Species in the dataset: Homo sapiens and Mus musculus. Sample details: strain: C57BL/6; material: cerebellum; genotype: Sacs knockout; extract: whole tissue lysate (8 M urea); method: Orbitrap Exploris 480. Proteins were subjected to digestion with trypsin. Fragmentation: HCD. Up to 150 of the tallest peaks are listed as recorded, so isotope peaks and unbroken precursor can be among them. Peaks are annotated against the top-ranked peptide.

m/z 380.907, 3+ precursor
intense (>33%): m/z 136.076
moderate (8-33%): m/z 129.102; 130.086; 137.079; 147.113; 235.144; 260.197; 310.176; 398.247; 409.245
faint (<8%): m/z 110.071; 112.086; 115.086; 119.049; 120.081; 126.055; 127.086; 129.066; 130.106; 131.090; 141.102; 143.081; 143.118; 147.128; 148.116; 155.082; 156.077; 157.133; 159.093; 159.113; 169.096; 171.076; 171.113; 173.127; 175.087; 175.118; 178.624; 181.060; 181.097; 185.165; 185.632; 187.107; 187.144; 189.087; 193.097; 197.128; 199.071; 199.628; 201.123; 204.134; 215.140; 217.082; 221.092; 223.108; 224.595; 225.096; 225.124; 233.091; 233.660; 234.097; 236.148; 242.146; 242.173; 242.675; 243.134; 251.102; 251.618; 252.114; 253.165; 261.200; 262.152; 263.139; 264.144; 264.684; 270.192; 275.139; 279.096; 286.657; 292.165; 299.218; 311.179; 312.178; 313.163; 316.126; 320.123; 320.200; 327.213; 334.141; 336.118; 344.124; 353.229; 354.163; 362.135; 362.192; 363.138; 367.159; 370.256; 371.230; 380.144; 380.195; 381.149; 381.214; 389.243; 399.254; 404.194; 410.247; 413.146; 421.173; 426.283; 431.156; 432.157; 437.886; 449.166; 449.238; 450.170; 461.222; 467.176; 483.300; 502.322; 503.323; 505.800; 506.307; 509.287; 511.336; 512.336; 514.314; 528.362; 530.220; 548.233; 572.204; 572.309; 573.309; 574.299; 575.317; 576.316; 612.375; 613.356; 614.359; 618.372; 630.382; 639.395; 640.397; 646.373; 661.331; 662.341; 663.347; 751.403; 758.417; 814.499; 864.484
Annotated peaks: 147.113 (y1), 260.197 (y2), 389.243 (y3), 502.322 (y4), 630.382 (y5), 514.314 (y8++), 270.192 (b2), 398.247 (b3), 199.628 (b3++), 511.336 (b4), 639.395 (b5), 320.200 (b5++), 129.102 (y1-H2O), 130.086 (y1-NH3), 371.230 (y3-H2O), 612.375 (y5-H2O), 613.356 (y5-NH3), 505.800 (y8-NH3++), 253.165 (b2-NH3), 127.086 (b2-NH3++), 864.484 (b7-NH3), 370.256 (a3), 112.086 (imm. R-NH3), 130.106 (y1-H2O 13C), 131.090 (y1-NH3 13C), 148.116 (y1 13C), 261.200 (y2 13C), 399.254 (b3 13C), 503.323 (y4 13C), 506.307 (y8-NH3++ 13C), 512.336 (b4 13C), 614.359 (y5-NH3 13C), 640.397 (b5 13C)
Candidate: IRQLQLELK (confidence 0.50); LRQLQLELK (confidence 0.50)
Observed mass: 1139.699 Da